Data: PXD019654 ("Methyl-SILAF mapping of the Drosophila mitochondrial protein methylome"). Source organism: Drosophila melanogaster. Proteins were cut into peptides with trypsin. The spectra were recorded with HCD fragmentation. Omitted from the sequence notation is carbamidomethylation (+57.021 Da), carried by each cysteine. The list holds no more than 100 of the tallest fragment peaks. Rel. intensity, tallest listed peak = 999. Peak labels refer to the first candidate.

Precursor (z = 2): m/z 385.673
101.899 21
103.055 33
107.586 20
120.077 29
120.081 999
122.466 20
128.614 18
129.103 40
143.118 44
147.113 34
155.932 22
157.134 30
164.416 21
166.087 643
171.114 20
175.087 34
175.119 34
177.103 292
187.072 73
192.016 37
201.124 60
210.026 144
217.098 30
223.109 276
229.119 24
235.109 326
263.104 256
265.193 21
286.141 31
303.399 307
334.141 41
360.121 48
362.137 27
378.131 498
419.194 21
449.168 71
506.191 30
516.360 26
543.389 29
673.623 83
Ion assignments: {"imm F": 120.081, "internal AV-CO": 143.118, "y1": 166.087, "internal AV": 171.114, "internal DA": 187.072, "y2": 223.109, "a2": 235.109, "b2": 263.104, "internal DAV": 286.141, "internal FDA": 334.141, "b3-H2O": 360.121, "b3": 378.131, "b4": 449.168}
Top candidate: DFDAVGF (prob. 95%)
Modifications: none
Formula: C36H47N7O12
Intensity explained: 69%
Cleavages seen: 5 of 6
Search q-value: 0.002
Protein: ADP,ATP carrier protein (sesB, Q26365)
Organism: Drosophila melanogaster
Precursor neutral mass: 769.331 Da
Residues the ladder does not order: D1-F2